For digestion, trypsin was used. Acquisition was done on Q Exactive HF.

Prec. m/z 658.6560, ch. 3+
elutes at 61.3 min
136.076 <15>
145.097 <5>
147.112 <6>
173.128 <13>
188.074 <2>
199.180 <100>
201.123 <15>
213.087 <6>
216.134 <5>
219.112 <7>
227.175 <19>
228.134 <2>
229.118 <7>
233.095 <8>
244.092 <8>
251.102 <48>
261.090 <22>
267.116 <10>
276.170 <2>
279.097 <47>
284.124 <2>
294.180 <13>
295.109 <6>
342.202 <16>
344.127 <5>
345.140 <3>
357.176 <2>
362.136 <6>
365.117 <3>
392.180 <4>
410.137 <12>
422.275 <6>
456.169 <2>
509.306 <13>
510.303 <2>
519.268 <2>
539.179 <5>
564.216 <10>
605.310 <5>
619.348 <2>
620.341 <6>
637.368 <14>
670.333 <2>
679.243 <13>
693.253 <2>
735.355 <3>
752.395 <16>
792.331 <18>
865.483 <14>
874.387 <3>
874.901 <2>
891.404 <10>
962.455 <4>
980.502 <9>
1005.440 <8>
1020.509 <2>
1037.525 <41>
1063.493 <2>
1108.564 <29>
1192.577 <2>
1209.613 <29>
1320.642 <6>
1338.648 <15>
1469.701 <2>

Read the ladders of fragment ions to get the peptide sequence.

Taking the precursor at m/z 658.6560 with its charge of 3+, we get a neutral mass of 1972.946 Da.

y series, C-terminal end first, starting from the mass of water plus a proton (19.018):
y1 147.112: +128.094 = K
y2 294.180: +147.068 = F
y3 422.275: +128.095 = K
y4 509.306: +87.031 = S
y5 637.368: +128.062 = Q
y6 752.395: +115.027 = D
y7 865.483: +113.088 = L/I
y8 980.502: +115.019 = D
y9 1037.525: +57.023 = G
y10 1108.564: +71.039 = A
y11 1209.613: +101.049 = T
y12 1338.648: +129.035 = E
y13 1469.701: +131.053 = M
Last y ion to whole peptide (MH+): 504.25 = a gap of unknown composition

The b series goes from the N-terminus, and its starting value is a proton (1.007):
b2 227.175: +226.168 = perhaps L/I + L/I
b3 342.202: +115.027 = D

The complement of y 1469.701 lies 163.06 from b 342.202: Y

The steps fix {226.168}DYMETAGDLDQSKFK, where a mass stands for residues that they leave open. Mass does not tell L from I, so L stands for either.

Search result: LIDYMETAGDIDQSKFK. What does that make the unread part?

226.168 = LI (calculated 226.168)
Calculated mass 1972.945 Da; observed 1972.946 Da.

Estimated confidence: secure, 99%
What each peak is:
ion	m/z
Y immonium	136.076
y1	147.112
a2	199.180
internal ID-CO	201.123
internal SK	216.134
b2	227.175
internal ID	229.118
internal ME-CO	233.095
internal DQ	244.092
internal DY-CO	251.102
internal ME	261.090
internal YM-CO	267.116
y2-H2O	276.170
internal DY	279.097
y2	294.180
internal YM	295.109
b3	342.202
internal MET-H2O	344.127
internal TAGD	345.140
internal IDQ	357.176
internal MET	362.136
internal IDY	392.180
internal DYM	410.137
y3	422.275
y4	509.306
y9++	519.268
internal DYME	539.179
y11++	605.310
y5-H2O	619.348
y5-NH3	620.341
y5	637.368
y13++	735.355
y6	752.395
y7	865.483
y15++	874.387
y8	980.502
y9-NH3	1020.509
y9	1037.525
y10	1108.564
y11-NH3	1192.577
y11	1209.613
y12-H2O	1320.642
y12	1338.648
y13	1469.701